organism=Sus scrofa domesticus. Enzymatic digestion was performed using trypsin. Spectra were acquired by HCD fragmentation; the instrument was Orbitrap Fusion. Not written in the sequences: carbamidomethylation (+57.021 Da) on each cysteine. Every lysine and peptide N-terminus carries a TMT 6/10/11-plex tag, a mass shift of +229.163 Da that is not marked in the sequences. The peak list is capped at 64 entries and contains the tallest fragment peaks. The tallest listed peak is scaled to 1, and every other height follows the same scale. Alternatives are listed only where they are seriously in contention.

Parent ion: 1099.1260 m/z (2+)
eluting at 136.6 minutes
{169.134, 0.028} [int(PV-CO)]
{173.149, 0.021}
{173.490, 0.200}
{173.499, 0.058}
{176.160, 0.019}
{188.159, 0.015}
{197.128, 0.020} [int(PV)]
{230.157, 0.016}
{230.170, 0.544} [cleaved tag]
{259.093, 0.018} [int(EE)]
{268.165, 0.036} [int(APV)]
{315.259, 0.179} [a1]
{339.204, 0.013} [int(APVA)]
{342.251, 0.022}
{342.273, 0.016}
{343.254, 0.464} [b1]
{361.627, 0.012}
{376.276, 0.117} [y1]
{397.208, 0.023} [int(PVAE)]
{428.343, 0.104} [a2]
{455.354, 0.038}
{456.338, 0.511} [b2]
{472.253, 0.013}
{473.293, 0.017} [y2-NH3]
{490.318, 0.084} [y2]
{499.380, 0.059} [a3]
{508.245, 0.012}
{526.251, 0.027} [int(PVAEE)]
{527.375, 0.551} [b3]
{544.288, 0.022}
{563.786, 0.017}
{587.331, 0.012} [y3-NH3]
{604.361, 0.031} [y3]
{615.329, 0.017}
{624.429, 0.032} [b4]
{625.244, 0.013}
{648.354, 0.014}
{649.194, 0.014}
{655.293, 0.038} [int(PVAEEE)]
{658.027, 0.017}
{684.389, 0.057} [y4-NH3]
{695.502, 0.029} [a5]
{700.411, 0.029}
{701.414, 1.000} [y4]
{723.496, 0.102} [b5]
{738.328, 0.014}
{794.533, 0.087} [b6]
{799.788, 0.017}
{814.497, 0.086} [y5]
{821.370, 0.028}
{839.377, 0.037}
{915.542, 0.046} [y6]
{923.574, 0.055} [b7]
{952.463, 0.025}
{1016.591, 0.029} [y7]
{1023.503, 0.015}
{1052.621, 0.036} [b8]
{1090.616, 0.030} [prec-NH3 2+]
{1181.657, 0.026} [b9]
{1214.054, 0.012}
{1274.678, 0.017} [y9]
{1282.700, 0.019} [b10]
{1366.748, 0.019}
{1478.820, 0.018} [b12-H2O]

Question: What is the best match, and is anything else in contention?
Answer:
* LIAPVAEEETTIPNNK, 0.99

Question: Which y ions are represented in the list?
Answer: y1, y2, y3, y4, y5, y6, y7 and y9.

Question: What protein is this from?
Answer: L-lactate dehydrogenase B chain (LDHB, P00336), residues 8 to 23 (shared; other genes: 5).

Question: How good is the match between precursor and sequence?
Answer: The error is -1.5 ppm relative to the theoretical m/z of 1099.1276.

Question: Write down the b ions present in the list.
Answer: b1, b2, b3, b4, b5, b6, b7, b8, b9 and b10.